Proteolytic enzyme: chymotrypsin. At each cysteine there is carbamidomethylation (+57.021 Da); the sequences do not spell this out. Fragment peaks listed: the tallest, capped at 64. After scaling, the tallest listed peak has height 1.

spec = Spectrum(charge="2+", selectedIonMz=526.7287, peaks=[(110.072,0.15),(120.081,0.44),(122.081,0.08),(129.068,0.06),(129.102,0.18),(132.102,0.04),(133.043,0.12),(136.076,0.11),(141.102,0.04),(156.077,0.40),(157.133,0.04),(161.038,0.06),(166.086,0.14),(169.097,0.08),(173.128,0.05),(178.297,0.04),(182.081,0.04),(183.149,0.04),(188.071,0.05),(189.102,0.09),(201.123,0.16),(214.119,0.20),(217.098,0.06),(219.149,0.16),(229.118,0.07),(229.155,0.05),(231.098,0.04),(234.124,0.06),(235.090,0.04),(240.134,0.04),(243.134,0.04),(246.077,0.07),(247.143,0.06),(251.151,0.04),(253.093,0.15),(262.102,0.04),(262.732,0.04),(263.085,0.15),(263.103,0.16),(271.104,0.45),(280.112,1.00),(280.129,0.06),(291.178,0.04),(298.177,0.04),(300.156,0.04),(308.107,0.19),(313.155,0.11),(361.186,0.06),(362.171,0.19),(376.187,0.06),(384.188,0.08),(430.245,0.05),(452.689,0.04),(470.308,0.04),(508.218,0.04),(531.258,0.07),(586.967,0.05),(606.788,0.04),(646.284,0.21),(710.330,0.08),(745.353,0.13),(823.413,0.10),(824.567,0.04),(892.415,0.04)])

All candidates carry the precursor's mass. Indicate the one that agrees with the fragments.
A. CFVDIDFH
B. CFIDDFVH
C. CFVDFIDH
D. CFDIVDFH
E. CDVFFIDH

C
b and y ions with a match: 6 for A, 4 for B, 8 for C, 4 for D and 5 for E.

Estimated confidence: 99%
Ion assignments: {"110.072": "imm(H)", "120.081": "imm(F)", "133.043": "a1", "156.077": "y1", "201.123": "ID-CO internal", "219.149": "FV-CO internal", "229.118": "ID internal", "247.143": "FV internal", "253.093": "y2-H2O", "263.103": "DF internal", "271.104": "y2", "280.112": "a2", "308.107": "b2", "362.171": "FVD internal", "376.187": "DFI internal", "384.188": "y3", "531.258": "y4", "646.284": "y5", "745.353": "y6", "892.415": "y7"}